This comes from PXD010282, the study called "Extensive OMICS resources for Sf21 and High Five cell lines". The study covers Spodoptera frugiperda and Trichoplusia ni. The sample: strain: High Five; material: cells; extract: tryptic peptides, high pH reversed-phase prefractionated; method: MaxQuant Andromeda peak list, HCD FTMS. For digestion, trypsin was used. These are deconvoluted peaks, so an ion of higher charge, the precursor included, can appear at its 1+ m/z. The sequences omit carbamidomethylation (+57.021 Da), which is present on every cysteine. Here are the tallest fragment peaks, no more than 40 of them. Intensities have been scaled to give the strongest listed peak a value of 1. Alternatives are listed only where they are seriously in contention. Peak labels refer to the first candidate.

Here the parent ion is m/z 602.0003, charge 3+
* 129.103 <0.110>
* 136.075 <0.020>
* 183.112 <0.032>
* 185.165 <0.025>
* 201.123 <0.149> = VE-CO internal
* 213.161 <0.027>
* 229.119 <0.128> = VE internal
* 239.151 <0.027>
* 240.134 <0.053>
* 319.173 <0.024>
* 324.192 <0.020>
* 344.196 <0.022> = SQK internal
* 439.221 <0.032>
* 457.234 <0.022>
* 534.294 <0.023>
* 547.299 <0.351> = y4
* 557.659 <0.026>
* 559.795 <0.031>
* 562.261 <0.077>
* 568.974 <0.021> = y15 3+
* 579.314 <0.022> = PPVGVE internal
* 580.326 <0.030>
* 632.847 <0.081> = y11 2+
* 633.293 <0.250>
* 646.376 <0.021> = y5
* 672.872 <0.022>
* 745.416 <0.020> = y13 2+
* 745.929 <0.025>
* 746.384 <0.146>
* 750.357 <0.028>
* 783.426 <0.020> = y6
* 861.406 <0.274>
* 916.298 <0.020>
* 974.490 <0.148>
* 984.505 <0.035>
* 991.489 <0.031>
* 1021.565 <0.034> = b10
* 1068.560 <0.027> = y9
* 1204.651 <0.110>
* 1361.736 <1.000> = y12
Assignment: VSQKPPVGVEHVPFQR
Assignment confidence: 0.90
Elemental formula: C82H130N24O22; Theoretical neutral mass: 1802.9792 Da; Intensity explained: 53%; Protein: Phosphoacetylglucosamine mutase (LOC113495499, A0A7E5VP73); Location: 261-276; Observed mass: 1802.979 Da